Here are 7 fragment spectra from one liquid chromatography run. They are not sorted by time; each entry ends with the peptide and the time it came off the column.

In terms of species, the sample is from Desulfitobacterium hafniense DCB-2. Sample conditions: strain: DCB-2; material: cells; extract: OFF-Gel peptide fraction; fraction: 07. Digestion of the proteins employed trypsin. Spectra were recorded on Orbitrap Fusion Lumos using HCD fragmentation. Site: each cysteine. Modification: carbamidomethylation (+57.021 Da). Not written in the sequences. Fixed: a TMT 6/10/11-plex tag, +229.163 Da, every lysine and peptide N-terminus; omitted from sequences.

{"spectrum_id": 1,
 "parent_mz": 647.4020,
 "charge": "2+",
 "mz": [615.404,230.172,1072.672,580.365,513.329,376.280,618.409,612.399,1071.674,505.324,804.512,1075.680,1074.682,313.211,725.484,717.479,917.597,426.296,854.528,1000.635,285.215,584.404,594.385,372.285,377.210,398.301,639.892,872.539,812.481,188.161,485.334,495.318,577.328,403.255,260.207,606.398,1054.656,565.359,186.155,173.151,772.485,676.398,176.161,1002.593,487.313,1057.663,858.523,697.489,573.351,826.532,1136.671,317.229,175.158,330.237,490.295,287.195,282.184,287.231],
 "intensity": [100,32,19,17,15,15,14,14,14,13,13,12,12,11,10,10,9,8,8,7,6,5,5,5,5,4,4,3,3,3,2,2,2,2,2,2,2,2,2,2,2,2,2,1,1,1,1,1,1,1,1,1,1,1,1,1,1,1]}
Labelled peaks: 376.280 (y(1)) | 505.324 (y(2)) | 618.409 (y(3)) | 717.479 (y(4)) | 804.512 (y(5)) | 917.597 (y(6)) | 377.210 (b(1)) | 490.295 (b(2)) | 577.328 (b(3)) | 676.398 (b(4)) | 487.313 (y(2)-H2O) | 426.296 (b(2)-CH4SO) | 513.329 (b(3)-CH4SO) | 612.399 (b(4)-CH4SO) | 725.484 (b(5)-CH4SO) | 854.528 (b(6)-CH4SO) | 615.404 (precursor-CH4SO^2) | 230.172 (tag ion)
Sequence: M(ox)LSVIEK (0.99)
Retention time: 79.1 min

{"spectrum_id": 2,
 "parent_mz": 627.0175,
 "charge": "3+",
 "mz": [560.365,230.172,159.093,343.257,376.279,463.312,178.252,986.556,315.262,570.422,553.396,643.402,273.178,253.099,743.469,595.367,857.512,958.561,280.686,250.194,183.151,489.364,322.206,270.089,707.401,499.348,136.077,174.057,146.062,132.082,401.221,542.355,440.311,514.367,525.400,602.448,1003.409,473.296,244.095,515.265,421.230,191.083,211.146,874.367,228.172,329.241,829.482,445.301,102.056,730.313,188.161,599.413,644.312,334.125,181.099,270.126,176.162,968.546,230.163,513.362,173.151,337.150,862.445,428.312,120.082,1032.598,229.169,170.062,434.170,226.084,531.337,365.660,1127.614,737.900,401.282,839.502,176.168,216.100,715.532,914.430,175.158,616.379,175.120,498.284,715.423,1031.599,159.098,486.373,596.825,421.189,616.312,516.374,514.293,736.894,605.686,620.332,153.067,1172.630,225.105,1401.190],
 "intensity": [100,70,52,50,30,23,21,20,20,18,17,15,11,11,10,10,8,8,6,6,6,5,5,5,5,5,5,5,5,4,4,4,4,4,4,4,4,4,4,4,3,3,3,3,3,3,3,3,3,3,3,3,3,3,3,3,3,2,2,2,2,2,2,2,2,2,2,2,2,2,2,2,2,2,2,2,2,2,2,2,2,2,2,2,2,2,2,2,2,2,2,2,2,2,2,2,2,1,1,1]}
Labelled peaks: 376.279 (y(1)) | 463.312 (y(2)) | 560.365 (y(3)) | 280.686 (y(3)^2) | 707.401 (y(4)) | 343.257 (b(1)) | 440.311 (b(2)) | 553.396 (b(3)) | 743.469 (b(4)) | 857.512 (b(5)) | 986.556 (b(6)) | 1172.630 (b(7)) | 445.301 (y(2)-H2O) | 542.355 (y(3)-H2O) | 643.402 (y(4)-CH4SO) | 829.482 (y(5)-CH4SO) | 839.502 (b(5)-H2O) | 968.546 (b(6)-H2O) | 315.262 (a(1)) | 525.400 (a(3)) | 958.561 (a(6)) | 605.686 (precursor-CH4SO^3) | 183.151 (int. PL-CO) | 211.146 (int. PL) | 216.100 (int. NE-CO) | 226.084 (int. NE-H2O) | 244.095 (int. NE) | 334.125 (int. WM(ox)) | 401.221 (int. PLW(kyn)) | 434.170 (int. W(kyn)NE) | 515.265 (int. PLW(kyn)N) | 644.312 (int. PLW(kyn)NE) | 102.056 (imm. E) | 159.093 (imm. W) | 230.172 (tag ion)
Sequence: IPLW(kyn)NEWM(ox)PSK (0.90)
Retention time: 108.4 min

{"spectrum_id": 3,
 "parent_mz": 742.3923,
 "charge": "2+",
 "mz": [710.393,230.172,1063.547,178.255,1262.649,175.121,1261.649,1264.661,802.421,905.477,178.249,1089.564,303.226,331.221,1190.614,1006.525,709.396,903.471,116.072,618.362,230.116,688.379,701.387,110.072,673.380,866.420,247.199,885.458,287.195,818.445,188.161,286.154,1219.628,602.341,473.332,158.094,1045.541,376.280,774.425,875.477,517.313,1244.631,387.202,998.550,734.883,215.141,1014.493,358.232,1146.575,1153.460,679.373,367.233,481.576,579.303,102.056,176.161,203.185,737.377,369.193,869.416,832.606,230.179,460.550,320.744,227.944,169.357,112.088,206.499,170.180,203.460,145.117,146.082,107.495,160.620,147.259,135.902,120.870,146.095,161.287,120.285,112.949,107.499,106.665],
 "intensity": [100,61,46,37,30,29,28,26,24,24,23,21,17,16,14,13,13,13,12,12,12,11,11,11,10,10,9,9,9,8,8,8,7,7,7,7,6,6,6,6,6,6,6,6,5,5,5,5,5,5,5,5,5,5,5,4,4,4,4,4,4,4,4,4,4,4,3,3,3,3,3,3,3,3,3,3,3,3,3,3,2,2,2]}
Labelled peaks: 175.121 (y(1)) | 517.313 (y(4)) | 618.362 (y(5)) | 818.445 (y(7)) | 905.477 (y(8)) | 1006.525 (y(9)) | 331.221 (b(1)) | 579.303 (b(3)) | 737.377 (b(5)) | 866.420 (b(6)) | 158.094 (y(1)-NH3) | 286.154 (y(2)-NH3) | 387.202 (y(3)-NH3) | 1089.564 (y(10)-CH4SO) | 602.341 (b(4)-CH4SO) | 673.380 (b(5)-CH4SO) | 802.421 (b(6)-CH4SO) | 903.471 (b(7)-CH4SO) | 303.226 (a(1)) | 710.393 (precursor-CH4SO^2) | 102.056 (imm. E) | 112.088 (imm. R-NH3) | 230.172 (tag ion)
Sequence: TM(ox)TSAETLTQR (0.99)
Retention time: 54.6 min

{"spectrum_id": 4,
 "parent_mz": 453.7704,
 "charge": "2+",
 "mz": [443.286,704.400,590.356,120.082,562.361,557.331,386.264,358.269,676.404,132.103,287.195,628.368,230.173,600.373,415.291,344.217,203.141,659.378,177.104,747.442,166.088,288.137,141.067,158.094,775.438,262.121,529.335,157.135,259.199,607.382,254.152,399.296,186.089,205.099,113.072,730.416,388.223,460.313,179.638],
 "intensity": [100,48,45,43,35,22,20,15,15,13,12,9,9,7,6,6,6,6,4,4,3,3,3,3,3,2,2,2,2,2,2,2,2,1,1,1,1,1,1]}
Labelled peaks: 132.103 (y(1)) | 203.141 (y(2)) | 287.195 (b(1)) | 386.264 (b(2)) | 443.286 (b(3)) | 590.356 (b(4)) | 704.400 (b(5)) | 775.438 (b(6)) | 259.199 (a(1)) | 358.269 (a(2)) | 415.291 (a(3)) | 562.361 (a(4)) | 676.404 (a(5)) | 747.442 (a(6)) | 158.094 (int. NA-CO) | 177.104 (int. GF-CO) | 186.089 (int. NA) | 205.099 (int. GF) | 262.121 (int. FN) | 120.082 (imm. F) | 230.173 (tag ion)
Sequence: GVGFNAL (0.99)
Retention time: 94.9 min

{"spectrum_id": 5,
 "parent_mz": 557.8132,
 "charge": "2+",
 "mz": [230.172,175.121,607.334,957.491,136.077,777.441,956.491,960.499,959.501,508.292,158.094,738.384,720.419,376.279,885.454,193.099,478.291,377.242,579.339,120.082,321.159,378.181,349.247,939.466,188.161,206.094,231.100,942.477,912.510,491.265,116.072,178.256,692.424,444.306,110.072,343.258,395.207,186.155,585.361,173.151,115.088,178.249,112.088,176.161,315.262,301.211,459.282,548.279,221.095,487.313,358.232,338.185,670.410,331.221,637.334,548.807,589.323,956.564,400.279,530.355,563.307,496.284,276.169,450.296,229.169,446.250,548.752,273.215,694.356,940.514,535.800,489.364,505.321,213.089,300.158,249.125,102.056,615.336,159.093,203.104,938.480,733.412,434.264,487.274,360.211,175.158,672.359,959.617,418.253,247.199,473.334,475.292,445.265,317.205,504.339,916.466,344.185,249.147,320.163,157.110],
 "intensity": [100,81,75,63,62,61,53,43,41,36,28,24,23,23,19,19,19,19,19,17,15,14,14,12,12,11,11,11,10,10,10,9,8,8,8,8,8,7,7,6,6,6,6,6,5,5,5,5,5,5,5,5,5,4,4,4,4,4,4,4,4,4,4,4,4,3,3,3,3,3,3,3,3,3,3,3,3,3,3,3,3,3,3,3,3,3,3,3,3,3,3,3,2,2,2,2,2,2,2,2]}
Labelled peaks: 175.121 (y(1)) | 338.185 (y(2)) | 395.207 (y(3)) | 508.292 (y(4)) | 637.334 (y(5)) | 738.384 (y(6)) | 377.242 (b(1)) | 478.291 (b(2)) | 607.334 (b(3)) | 720.419 (b(4)) | 777.441 (b(5)) | 940.514 (b(6)) | 157.110 (y(1)-H2O) | 158.094 (y(1)-NH3) | 321.159 (y(2)-NH3) | 378.181 (y(3)-NH3) | 491.265 (y(4)-NH3) | 589.323 (b(3)-H2O) | 349.247 (a(1)) | 450.296 (a(2)) | 579.339 (a(3)) | 692.424 (a(4)) | 912.510 (a(6)) | 548.807 (precursor-H2O^2) | 193.099 (int. GY-CO) | 203.104 (int. TE-CO) | 213.089 (int. TE-H2O) | 221.095 (int. GY) | 231.100 (int. TE) | 300.158 (int. ELG) | 344.185 (int. TEL) | 102.056 (imm. E) | 112.088 (imm. R-NH3) | 120.082 (imm. F) | 136.077 (imm. Y) | 230.172 (tag ion)
Sequence: FTELGYR (0.99)
Retention time: 78.1 min

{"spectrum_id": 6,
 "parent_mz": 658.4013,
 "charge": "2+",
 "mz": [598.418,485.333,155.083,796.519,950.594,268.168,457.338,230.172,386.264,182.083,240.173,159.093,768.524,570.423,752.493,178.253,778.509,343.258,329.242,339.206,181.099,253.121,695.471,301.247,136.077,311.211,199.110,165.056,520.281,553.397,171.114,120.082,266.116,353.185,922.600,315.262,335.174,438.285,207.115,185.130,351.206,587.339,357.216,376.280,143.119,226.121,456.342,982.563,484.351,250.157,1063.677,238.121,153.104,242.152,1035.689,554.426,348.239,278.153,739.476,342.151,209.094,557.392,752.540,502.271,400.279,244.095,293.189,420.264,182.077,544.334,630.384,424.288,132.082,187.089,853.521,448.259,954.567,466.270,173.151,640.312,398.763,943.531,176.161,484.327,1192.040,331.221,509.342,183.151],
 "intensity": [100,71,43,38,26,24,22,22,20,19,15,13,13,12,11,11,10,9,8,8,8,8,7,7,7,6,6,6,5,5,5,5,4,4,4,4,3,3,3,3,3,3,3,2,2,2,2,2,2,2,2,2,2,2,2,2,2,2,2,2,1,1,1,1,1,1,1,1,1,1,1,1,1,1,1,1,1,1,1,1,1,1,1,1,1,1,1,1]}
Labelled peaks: 182.083 (y(1)) | 253.121 (y(2)) | 520.281 (y(5)) | 329.242 (b(1)) | 386.264 (b(2)) | 485.333 (b(3)) | 598.418 (b(4)) | 695.471 (b(5)) | 796.519 (b(6)) | 950.594 (b(8)) | 1063.677 (b(9)) | 778.509 (b(6)-H2O) | 301.247 (a(1)) | 457.338 (a(3)) | 570.423 (a(4)) | 768.524 (a(6)) | 922.600 (a(8)) | 1035.689 (a(9)) | 143.119 (int. GI-CO) | 155.083 (int. PG) | 171.114 (int. GI) | 181.099 (int. PT-H2O) | 185.130 (int. IA) | 199.110 (int. PT) | 242.152 (int. GIA) | 268.168 (int. PGI) | 339.206 (int. PGIA) | 353.185 (int. PTPG) | 466.270 (int. PTPGI) | 136.077 (imm. Y) | 230.172 (tag ion)
Sequence: VGVLPTPGIAY (0.99)
Retention time: 111.6 min

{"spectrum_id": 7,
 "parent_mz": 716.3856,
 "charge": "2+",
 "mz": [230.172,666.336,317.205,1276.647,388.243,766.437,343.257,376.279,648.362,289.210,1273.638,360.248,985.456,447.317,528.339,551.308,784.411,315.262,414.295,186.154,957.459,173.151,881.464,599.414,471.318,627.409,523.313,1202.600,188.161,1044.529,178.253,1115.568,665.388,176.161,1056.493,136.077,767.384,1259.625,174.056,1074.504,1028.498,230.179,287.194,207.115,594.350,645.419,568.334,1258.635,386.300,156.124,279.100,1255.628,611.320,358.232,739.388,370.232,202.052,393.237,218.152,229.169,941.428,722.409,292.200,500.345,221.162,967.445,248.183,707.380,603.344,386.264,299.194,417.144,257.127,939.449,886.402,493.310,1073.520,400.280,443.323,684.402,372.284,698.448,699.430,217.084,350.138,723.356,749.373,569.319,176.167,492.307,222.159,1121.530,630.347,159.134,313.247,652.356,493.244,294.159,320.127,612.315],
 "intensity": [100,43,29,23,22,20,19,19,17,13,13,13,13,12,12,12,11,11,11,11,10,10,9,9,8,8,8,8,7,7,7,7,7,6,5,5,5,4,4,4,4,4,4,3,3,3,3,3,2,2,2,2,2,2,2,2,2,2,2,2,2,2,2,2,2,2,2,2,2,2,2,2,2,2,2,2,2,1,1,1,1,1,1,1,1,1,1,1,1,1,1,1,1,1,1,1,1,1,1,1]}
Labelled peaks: 376.279 (y(1)) | 447.317 (y(2)) | 665.388 (y(3)) | 766.437 (y(4)) | 881.464 (y(5)) | 1044.529 (y(6)) | 1115.568 (y(7)) | 317.205 (b(1)) | 388.243 (b(2)) | 551.308 (b(3)) | 666.336 (b(4)) | 767.384 (b(5)) | 985.456 (b(6)) | 1056.493 (b(7)) | 648.362 (y(3)-NH3) | 370.232 (b(2)-H2O) | 749.373 (b(5)-H2O) | 967.445 (b(6)-H2O) | 289.210 (a(1)) | 360.248 (a(2)) | 523.313 (a(3)) | 739.388 (a(5)) | 957.459 (a(6)) | 1028.498 (a(7)) | 707.380 (precursor-H2O^2) | 217.084 (int. DT) | 279.100 (int. YD) | 320.127 (int. TW(diox)) | 350.138 (int. AYD) | 136.077 (imm. Y) | 230.172 (tag ion)
Sequence: SAYDTW(diox)AK (0.90)
Retention time: 69.4 min